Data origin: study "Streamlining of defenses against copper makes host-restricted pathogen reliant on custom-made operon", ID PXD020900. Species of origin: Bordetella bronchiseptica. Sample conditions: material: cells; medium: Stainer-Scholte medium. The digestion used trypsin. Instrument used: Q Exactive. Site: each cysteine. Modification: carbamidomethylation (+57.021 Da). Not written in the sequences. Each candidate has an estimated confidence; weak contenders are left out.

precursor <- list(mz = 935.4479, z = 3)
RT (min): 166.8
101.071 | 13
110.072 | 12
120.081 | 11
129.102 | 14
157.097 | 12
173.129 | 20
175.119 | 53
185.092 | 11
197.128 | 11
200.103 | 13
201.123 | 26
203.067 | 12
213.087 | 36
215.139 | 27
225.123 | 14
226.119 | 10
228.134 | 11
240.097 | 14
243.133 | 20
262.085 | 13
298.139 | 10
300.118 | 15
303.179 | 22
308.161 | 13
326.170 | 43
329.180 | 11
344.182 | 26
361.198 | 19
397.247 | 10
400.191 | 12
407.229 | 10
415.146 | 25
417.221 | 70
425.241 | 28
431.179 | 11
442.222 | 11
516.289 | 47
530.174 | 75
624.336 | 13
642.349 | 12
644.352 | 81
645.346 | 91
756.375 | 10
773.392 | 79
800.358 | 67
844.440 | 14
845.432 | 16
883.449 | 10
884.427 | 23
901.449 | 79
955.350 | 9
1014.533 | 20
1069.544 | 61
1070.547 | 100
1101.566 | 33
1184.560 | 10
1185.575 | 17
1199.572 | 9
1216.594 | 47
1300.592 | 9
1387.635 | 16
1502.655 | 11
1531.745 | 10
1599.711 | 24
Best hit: ELTVQASNGTNSASDIDSIQQEVNQR, 98%
Formula: C112H186N36O48
Precursor error: -0.1 ppm
Explained intensity: 49%
Measured neutral mass: 2803.322 Da
Peak identities: y7 (901.449), y6 (773.392), y3 (417.221), y1 (175.119), y10 (1216.594), y4 (516.289), b3-H2O (326.170), y9 (1101.566), b4-H2O (425.241), a2 (215.139), TV internal (201.123), b3 (344.182), y7-NH3 (884.427), y2 (303.179), TV-CO internal (173.129), y8 (1014.533), b2 (243.133), b2-H2O (225.123), QA internal (200.103), b6-H2O (624.336), imm. Q (101.071), y3-NH3 (400.191), SD internal (203.067), b6 (642.349), y7-H2O++ (442.222), VQ internal (228.134), TVQ internal (329.180), SDID internal (431.179), b12-H2O (1184.560), y13 (1531.745), y10-NH3 (1199.572)